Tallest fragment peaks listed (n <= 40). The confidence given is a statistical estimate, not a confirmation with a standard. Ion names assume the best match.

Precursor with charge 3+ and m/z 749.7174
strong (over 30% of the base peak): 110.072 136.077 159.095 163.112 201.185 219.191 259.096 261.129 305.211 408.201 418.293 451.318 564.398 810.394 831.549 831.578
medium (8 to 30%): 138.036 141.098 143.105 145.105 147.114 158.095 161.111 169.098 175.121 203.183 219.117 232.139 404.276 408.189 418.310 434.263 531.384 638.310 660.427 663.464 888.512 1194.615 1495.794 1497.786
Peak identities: 110.072 is imm. H, 136.077 is imm. Y, 158.095 is y1-NH3, 159.095 is imm. W, 175.121 is y1, 418.293 is b1, 531.384 is b2, 638.310 is y4, 660.427 is b3, 810.394 is y6, 888.512 is b5
Sequence: [+304.2054]-LLENNPEWHTAWNYR (very high)
Formula: C96[13C]7H147N28[15N]O28; Monoisotopic mass: 2246.1176 Da; Precursor error: +5.7 ppm; Matched intensity: 23%; Backbone bonds with an ion: 7 of 14; Neutral mass: 2246.130 Da

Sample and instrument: The sample material stems from Arachis hypogaea. Protein digestion was performed with trypsin. Which instrument? TripleTOF 5600.